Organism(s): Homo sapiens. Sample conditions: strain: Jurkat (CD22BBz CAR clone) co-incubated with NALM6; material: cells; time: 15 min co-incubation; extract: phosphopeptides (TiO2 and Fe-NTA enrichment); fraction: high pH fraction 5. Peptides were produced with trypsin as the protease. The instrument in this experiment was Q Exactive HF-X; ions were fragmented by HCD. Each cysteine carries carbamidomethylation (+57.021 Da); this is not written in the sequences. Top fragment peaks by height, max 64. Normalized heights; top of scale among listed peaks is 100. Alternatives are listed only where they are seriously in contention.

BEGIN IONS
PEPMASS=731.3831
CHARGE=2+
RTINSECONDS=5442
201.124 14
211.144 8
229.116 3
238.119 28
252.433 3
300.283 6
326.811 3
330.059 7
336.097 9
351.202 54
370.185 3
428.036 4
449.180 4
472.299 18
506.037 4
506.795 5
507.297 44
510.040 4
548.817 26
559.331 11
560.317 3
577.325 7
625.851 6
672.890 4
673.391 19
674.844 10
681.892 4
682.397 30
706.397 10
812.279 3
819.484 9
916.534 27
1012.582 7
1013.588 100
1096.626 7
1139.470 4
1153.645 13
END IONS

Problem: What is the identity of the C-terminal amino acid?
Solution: R (arginine).

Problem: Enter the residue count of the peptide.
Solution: Residues: 13.

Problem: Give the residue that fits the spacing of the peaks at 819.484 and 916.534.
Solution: Observed 97.050, residue mass 97.053, matched to proline (P).

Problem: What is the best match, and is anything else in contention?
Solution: LPGT[Phospho]PPLFSPPPR[Label:13C(6)] - confident

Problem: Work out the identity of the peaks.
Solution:
- 211.144: b2
- 336.097: internal-PGT[Phospho]
- 351.202: b4-H3PO4
- 449.180: b4
- 472.299: y4
- 507.297: y9²⁺
- 548.817: y10-H3PO4²⁺
- 559.331: y5
- 577.325: y11-H3PO4²⁺
- 625.851: y12-H3PO4²⁺
- 674.844: y12²⁺
- 682.397: p-H3PO4²⁺
- 706.397: y6
- 819.484: y7
- 916.534: y8
- 1013.588: y9
- 1096.626: y10-H3PO4
- 1153.645: y11-H3PO4

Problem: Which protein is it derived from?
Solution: B-cell lymphoma/leukemia 11B (BCL11B, Q9C0K0), residues 310 to 322.